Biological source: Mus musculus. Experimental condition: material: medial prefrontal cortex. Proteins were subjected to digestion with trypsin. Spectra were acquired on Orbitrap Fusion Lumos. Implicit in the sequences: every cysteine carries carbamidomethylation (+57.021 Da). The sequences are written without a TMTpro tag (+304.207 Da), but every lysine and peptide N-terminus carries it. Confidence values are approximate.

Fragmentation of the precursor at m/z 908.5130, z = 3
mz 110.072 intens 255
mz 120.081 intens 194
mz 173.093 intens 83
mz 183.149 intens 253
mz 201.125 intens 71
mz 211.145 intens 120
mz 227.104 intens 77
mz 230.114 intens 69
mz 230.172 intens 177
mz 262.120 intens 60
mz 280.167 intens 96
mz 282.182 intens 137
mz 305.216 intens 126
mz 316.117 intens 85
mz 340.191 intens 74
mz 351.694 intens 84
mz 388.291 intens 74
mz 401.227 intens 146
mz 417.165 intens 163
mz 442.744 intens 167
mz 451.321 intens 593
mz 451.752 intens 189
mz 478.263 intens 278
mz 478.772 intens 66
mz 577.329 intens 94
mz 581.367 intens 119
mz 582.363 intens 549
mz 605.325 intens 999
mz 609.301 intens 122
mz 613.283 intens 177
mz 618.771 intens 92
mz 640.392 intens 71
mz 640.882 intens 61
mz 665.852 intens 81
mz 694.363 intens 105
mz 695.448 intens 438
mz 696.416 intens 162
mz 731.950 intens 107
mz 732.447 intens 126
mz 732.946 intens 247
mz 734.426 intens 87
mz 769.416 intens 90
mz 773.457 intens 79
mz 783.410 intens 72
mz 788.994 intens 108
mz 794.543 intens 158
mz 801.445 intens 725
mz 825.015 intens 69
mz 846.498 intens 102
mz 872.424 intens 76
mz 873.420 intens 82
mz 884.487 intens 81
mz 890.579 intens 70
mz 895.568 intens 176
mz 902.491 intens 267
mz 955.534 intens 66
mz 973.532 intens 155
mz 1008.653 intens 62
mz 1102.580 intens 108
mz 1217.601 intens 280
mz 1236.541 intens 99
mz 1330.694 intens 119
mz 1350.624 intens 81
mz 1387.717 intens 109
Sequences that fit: {"DGQPVTAEDLGVTGALTVLMK": 0.99}
Molecular formula: C107[13C]14H205N25[15N]4O38S | Calculated mass: 2722.5072 Da | Mass error: +3.7 ppm | Intensity explained: 54% | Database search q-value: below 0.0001 | Protein: Monofunctional C1-tetrahydrofolate synthase, mitochondrial (Mthfd1l, Q3V3R1) | Residues the ladder does not order: D1-Q3, P4-V5, V12-A15, T17-V18
Assignments:
173.09	internal TA
201.13	internal VT
230.11	internal TGA
305.22	cleaved tag
316.12	internal AED
417.17	internal TAED
451.32	y1
577.33	a3
582.36	y2
605.33	b3
613.28	internal PVTAED
695.45	y3
773.46	a5
801.45	b5
884.49	b6-H2O
895.57	y5
902.49	b6
955.53	b7-H2O
973.53	b7
1008.65	y6
1102.58	b8
1217.60	b9
1330.69	b10
1387.72	b11